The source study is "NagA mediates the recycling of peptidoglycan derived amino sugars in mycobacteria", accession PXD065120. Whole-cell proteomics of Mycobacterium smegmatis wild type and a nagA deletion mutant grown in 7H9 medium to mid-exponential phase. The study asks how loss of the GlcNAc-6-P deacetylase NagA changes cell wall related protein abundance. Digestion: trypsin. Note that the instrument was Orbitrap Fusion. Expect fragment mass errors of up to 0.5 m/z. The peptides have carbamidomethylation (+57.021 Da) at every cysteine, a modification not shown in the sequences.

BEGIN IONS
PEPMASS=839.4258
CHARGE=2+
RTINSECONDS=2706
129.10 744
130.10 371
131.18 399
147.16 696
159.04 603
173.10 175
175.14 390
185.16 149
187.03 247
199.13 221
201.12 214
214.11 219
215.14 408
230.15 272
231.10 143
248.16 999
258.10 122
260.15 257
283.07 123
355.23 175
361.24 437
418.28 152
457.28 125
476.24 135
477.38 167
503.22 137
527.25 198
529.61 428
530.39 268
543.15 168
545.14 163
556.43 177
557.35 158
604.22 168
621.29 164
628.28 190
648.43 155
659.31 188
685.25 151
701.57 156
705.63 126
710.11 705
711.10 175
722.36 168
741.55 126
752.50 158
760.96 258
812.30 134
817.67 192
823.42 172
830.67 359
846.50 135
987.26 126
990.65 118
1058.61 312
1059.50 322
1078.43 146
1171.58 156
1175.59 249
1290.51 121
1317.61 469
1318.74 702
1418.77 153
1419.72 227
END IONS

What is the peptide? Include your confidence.
SATPDEFRGQIDITK (0.99)

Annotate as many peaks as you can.
147.16 = y1 +K; 248.16 = y2 +T; 361.24 = y3 +I; 476.24 = y4 +D; 1418.77 = y12; 710.11 = y12++; 159.04 = b2 +SA; 260.15 = b3 +T; 1317.61 = b12; 659.31 = b12++; 129.10 = y1-H2O; 230.15 = y2-H2O; 131.18 = a2; 830.67 = precursor-H2O++

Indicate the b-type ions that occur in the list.
b2, b3 and b12.

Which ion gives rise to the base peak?
At m/z 248.16: y2, corresponding to the last 2 residues (TK), charge 1+.

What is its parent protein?
DNA polymerase I (polA, I7G3P9), residues 97 to 111.